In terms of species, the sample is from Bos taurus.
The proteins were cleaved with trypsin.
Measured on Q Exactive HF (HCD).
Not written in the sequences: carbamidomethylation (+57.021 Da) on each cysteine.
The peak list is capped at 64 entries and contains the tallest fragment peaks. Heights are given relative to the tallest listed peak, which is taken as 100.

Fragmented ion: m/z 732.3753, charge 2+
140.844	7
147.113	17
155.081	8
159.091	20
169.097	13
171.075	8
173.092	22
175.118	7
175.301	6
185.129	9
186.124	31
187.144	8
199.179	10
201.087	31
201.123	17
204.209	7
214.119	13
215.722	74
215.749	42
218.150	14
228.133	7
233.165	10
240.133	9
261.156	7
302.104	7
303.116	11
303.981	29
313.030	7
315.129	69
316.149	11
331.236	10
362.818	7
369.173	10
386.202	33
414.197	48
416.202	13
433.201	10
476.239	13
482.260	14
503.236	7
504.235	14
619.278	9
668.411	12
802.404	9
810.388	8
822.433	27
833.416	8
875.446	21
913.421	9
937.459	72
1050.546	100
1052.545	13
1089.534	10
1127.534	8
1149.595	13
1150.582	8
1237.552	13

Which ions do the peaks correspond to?
147.113: y1+
173.092: a2+
185.129: internal IA
186.124: internal NV-CO
201.087: b2+
201.123: y2-NH3+
214.119: internal NV
218.150: y2+
315.129: b3+
316.149: internal IDS
331.236: y3+
386.202: a4+
414.197: b4+
822.433: y7+
937.459: y8+
1050.546: y9+

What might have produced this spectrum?
AENVIDSFQEIAK (confidence 99%)